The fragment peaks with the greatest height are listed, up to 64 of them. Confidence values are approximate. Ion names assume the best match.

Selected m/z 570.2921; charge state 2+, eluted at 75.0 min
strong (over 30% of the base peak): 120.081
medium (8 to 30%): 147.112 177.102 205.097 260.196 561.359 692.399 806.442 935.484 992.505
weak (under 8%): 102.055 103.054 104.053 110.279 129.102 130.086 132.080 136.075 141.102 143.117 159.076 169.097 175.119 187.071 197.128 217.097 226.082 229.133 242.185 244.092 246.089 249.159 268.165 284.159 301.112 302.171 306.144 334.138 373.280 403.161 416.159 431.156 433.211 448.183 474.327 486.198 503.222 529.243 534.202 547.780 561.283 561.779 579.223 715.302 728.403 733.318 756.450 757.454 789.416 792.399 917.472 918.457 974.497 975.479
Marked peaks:
ion	m/z
y1 +K	147.112
y2 +L	260.196
y3 +L	373.280
y4 +T	474.327
y5 +S	561.359
y6 +M	692.399
y7 +N	806.442
y8 +E	935.484
y9 +G	992.505
b2 +FG	205.097
b3 +E	334.138
b4 +N	448.183
b5 +M	579.223
y1-H2O	129.102
y1-NH3	130.086
y2-H2O	242.185
y7-NH3	789.416
y8-H2O	917.472
y8-NH3	918.457
y9-H2O	974.497
b4-NH3	431.156
a2	177.102
a3	306.144
prec-H2O++	561.283
prec-NH3++	561.779
int(GE-CO)	159.076
int(GE)	187.071
int(EN-H2O)	226.082
int(EN)	244.092
int(NM)	246.089
int(STL-H2O)	284.159
int(GEN)	301.112
int(STL)	302.171
int(MSTL)	433.211
E immonium	102.055
M immonium	104.053
F immonium	120.081
Leading candidate: FGENMSTLLK - 0.99
Mods: none; Molecular formula: C50H82N12O16S; Calculated mass: 1138.5692 Da; Matched intensity: 86%; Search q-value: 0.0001; Measured neutral mass: 1138.570 Da; Order not shown by the fragments: none

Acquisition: Organism of origin: Marchantia polymorpha. Experimental condition: run type: fraction series; material: thallus with rhizoids; pooled conditions: Tak-1, Tak-2, Mpfer-1, Mpmri-1; extract: strong cation exchange fractionation; fraction: SCX fraction 6. The proteins had been digested by trypsin. Data were collected with HCD fragmentation on Q Exactive Plus.